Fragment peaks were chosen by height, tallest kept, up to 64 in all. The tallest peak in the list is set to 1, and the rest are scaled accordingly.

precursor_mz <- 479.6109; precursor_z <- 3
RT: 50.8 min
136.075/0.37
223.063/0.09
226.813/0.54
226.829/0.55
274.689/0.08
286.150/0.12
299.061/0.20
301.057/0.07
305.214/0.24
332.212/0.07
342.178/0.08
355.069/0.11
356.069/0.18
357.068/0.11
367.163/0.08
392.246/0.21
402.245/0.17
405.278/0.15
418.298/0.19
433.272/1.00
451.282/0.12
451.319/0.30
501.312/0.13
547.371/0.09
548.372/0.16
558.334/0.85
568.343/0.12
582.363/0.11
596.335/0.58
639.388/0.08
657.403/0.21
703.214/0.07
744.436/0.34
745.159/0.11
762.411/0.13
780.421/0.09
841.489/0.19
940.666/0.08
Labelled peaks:
y3	402.245
y4	501.312
y5	558.334
y6	657.403
y7	744.436
y8	841.489
b1	433.272
b2	596.335
b4	780.421
y2-NH3	286.150
b4-H2O	762.411
a1	405.278
a2	568.343
immonium Y	136.075
cleaved tag	305.214
Assignment: [TMTpro]-QYPSVGVVQR, probability 99%
Mods: a TMTpro tag on the N-terminus | Formula: C58[13C]7H106N16[15N]2O18 | Theoretical neutral mass: 1435.8108 Da | Precursor error: +0.0 ppm | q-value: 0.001 | From protein: Uncharacterized protein (Bd2429, Q6MKG4) | Protein positions: 855-864 | Measured neutral mass: 1435.811 Da | Order not fixed by the main ion series: V8-R10

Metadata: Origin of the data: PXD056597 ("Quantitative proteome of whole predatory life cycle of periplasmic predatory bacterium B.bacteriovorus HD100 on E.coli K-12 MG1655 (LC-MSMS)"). Sample source (organism): Bdellovibrio bacteriovorus HD100. The study measures the proteome of the predatory bacterium Bdellovibrio bacteriovorus HD100 across its whole predatory life cycle on Escherichia coli K-12 MG1655 prey, sampling from 15 min to 7 h after mixing, plus attack-phase predator and prey-only controls. Each biological replicate (five in total) was TMTpro 18-plex labelled with a pooled reference, then fractionated at high pH before LC-MS/MS. Experimental condition: strain: HD100 and K-12 MG1655; material: cell pellet; genotype: wild type; medium: Ca/HEPES buffer. Proteolysis was carried out with trypsin. Instrument: Orbitrap Fusion Lumos.